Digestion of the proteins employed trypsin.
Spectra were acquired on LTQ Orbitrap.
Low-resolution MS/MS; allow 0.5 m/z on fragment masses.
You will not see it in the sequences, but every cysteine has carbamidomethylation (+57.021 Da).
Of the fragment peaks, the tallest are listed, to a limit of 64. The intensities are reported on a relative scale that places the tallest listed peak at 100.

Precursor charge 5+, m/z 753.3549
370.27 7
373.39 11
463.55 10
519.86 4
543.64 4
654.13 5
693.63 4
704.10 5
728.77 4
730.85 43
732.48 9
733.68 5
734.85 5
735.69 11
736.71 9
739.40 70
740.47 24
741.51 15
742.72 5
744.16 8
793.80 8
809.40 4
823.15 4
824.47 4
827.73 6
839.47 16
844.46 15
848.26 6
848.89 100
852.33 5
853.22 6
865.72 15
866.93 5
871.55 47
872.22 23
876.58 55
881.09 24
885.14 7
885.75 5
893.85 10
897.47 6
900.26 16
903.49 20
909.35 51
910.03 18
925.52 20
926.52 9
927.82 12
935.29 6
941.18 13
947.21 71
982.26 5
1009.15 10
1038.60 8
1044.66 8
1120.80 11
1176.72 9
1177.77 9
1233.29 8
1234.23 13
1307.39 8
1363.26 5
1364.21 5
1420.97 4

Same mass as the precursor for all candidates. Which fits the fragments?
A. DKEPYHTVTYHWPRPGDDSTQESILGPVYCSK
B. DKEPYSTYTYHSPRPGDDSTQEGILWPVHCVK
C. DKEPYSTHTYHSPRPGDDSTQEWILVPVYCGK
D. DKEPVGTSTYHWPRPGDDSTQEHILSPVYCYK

B.

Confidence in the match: 99%
Annotation: 370.27 [y6++], 373.39 [b3], 463.55 [y7++], 519.86 [y8++], 693.63 [b11++], 739.40 [y6], 740.47 [y6 isotope], 839.47 [y22+++], 871.55 [b23+++], 885.14 [y15++], 893.85 [y23+++], 909.35 [b24+++], 925.52 [y7], 926.52 [y7 isotope], 947.21 [b25+++], 1038.60 [y8], 1363.26 [b24++]